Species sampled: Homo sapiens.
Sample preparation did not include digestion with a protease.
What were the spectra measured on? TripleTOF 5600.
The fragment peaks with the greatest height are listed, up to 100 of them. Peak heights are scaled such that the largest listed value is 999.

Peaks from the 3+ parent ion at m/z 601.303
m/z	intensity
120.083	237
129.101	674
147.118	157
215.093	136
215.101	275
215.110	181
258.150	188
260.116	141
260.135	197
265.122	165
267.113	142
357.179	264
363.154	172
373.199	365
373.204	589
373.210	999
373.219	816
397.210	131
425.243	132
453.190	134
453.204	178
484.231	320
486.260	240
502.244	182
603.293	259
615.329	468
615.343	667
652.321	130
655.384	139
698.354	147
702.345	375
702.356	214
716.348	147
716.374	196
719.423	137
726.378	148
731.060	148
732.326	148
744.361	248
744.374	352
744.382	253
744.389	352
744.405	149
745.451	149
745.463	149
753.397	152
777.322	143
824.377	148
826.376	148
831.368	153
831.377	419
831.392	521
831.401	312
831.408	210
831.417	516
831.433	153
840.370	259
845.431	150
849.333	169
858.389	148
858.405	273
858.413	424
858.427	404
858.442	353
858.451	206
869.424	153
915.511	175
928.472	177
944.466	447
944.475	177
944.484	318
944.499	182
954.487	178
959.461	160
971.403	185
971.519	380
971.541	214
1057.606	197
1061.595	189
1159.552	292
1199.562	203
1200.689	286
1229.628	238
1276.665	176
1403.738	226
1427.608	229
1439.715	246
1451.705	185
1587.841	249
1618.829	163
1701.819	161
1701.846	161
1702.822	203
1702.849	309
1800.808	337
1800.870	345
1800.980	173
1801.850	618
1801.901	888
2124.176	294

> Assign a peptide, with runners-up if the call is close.
VDMKEVELNELEPEK - almost certain

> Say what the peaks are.
y1-H2O 129.101
b2 215.101
y2-H2O 258.150
int ELN 357.179
y3 373.210
y4-H2O 484.231
y8(2+) 486.260
y4 502.244
y5 615.329
b6 702.345
y6-H2O 726.378
y6 744.374
b7 831.392
y7 858.427
b8 944.475
y8-NH3 954.487
y8 971.519
y12-NH3 1439.715
y14 1702.822

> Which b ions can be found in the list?
b2, b6, b7 and b8.

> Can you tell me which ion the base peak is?
At m/z 373.210 the ion is y3, which denotes the last 3 residues (PEK), charge 1+.

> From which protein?
Amino acid transporter heavy chain SLC3A2 (SLC3A2, P08195), residues 108 to 122.

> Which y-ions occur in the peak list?
y3, y4, y5, y6, y7, y8 and y14.